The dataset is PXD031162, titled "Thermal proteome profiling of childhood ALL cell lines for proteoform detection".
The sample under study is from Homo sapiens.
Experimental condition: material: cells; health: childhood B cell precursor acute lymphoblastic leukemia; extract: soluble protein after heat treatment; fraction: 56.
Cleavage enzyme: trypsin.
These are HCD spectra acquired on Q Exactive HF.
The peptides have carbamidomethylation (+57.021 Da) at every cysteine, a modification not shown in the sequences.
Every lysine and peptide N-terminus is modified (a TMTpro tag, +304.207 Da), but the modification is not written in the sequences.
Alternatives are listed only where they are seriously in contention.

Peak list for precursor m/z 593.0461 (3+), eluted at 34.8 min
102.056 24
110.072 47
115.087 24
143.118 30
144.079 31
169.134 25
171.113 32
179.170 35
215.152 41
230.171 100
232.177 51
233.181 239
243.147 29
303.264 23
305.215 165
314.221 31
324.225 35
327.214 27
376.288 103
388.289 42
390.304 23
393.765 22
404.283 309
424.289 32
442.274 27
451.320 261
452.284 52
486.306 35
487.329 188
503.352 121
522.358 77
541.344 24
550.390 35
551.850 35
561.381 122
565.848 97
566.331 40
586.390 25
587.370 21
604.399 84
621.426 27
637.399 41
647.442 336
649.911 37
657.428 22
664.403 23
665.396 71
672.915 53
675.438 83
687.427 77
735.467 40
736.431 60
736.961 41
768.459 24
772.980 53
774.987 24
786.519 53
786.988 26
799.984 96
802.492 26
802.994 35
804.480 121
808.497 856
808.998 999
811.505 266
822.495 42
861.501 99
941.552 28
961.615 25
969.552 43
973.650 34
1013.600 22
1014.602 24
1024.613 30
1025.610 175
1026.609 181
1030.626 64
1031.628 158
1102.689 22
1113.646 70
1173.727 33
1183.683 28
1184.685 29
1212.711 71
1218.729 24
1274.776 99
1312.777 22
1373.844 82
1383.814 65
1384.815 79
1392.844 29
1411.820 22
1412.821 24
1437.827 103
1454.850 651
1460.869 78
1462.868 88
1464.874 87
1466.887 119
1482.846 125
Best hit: VVTAEGLRPVK, firm
Elemental formula: C68[13C]14H143N17[15N]4O21 | Share of listed intensity explained: 29% | Cleavages seen: 9 of 10 | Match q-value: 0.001 | Taxon: Homo sapiens
Fragment ions:
  102.056 imm. E
  305.215 intact tag
  324.225 y3^2
  327.214 internal GLR
  376.288 a1
  393.765 y4-NH3^2
  404.283 b1
  451.320 y1
  487.329 y6^2
  503.352 b2
  550.390 y2
  551.850 y7^2
  565.848 b8^2
  586.390 b3-H2O
  587.370 y8^2
  604.399 b3
  647.442 y3
  657.428 b4-H2O
  675.438 b4
  687.427 y10^2
  786.519 y4-NH3
  804.480 b5
  861.501 b6
  973.650 y6
  1102.689 y7
  1173.727 y8
  1274.776 y9
  1373.844 y10